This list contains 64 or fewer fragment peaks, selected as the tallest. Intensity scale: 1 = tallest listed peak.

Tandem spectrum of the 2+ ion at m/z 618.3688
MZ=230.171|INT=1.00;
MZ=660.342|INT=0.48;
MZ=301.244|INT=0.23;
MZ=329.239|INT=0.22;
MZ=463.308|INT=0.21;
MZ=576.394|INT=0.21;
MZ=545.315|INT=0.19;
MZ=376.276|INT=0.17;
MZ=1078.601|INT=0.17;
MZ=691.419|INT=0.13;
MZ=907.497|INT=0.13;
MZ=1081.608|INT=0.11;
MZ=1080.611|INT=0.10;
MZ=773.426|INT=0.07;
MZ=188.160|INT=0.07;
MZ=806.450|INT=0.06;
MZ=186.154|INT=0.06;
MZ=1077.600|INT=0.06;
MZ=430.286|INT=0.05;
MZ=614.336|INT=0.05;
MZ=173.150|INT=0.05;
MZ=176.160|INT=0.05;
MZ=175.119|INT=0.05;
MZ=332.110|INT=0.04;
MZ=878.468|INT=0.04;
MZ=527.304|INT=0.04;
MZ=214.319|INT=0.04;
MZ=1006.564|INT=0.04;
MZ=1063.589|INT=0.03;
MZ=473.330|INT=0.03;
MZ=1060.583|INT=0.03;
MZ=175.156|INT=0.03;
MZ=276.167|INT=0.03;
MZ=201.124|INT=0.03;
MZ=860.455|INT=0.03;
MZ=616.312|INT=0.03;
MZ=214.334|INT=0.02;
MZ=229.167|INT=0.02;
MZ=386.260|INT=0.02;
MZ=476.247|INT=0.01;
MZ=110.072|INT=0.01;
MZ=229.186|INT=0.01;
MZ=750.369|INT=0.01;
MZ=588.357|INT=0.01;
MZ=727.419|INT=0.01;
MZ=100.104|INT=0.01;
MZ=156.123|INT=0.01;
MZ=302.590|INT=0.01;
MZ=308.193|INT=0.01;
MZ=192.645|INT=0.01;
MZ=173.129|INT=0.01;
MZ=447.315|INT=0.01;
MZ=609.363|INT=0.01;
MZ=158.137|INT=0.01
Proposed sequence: [TMT6plex]-VTDDISK[TMT6plex] (0.99)
Mods: a TMT 6/10/11-plex tag on the N-terminus and a TMT 6/10/11-plex tag on K7
Theoretical neutral mass: 1234.7175 Da
Intensity explained: 73%
Protein: Nebulin (Neb, A0A571BF58)
Species: Mus musculus
What each peak is:
int. IS-CO: 173.13
int. IS: 201.12
whole tag: 230.17
a1: 301.24
b1: 329.24
int. TDD: 332.11
y1: 376.28
b2: 430.29
y2: 463.31
b3-H2O: 527.30
b3: 545.32
y3: 576.39
precursor-H2O^2: 609.36
b4: 660.34
y4: 691.42
b5: 773.43
y5: 806.45
b6: 860.46
y6: 907.50

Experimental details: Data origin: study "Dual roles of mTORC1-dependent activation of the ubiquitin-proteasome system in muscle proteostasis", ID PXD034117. Sample organism: Mus musculus. Recorded for this sample: material: skeletal muscle. Proteolysis: trypsin. The measurements were made on Q Exactive HF.